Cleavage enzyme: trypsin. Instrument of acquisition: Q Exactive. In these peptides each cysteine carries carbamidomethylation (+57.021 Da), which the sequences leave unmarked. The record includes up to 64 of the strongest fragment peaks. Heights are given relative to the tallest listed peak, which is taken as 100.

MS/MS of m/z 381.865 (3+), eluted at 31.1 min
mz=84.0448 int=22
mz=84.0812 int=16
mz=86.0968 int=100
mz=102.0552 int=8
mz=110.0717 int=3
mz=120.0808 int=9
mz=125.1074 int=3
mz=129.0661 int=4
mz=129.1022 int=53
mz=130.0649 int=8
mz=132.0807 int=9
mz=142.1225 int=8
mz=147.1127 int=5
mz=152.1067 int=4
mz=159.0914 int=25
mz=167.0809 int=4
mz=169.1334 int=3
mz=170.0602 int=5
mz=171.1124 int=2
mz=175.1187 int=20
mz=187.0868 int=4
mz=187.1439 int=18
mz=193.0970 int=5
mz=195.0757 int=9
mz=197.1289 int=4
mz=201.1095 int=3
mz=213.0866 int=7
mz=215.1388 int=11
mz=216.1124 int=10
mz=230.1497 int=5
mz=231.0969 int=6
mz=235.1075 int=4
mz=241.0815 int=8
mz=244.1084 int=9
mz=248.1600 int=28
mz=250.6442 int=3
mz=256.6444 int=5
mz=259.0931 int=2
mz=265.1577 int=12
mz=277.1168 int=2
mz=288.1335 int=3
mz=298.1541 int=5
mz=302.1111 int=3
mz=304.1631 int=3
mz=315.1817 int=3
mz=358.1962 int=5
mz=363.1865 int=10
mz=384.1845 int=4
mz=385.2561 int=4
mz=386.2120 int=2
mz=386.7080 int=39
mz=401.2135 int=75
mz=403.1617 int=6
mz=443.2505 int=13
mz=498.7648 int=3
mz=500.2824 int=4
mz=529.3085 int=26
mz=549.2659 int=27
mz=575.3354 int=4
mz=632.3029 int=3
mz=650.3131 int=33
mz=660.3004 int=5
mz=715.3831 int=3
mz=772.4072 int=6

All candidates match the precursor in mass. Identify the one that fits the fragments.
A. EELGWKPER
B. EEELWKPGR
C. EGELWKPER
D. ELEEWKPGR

Answer: A
Matched b and y ions: 12 for A, 3 for B, 8 for C and 3 for D.

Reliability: high
Peaks accounted for: imm. E-H2O at 84.0448; imm. K-NH3 at 84.0812; imm. L/I at 86.0968; a1 at 102.0552; imm. W at 159.0914; internal LG at 171.1124; y1 at 175.1187; y3++ at 201.1095; internal GW-CO at 216.1124; a2 at 231.0969; b2-H2O at 241.0815; internal GW at 244.1084; y4-NH3++ at 256.6444; b2 at 259.0931; y4++ at 265.1577; y2 at 304.1631; internal WK at 315.1817; y5++ at 358.1962; b6-H2O++ at 363.1865; y3-NH3 at 384.1845; y6++ at 386.7080; y3 at 401.2135; y7++ at 443.2505; y8-H2O++ at 498.7648; y4 at 529.3085; y5 at 715.3831; y6 at 772.4072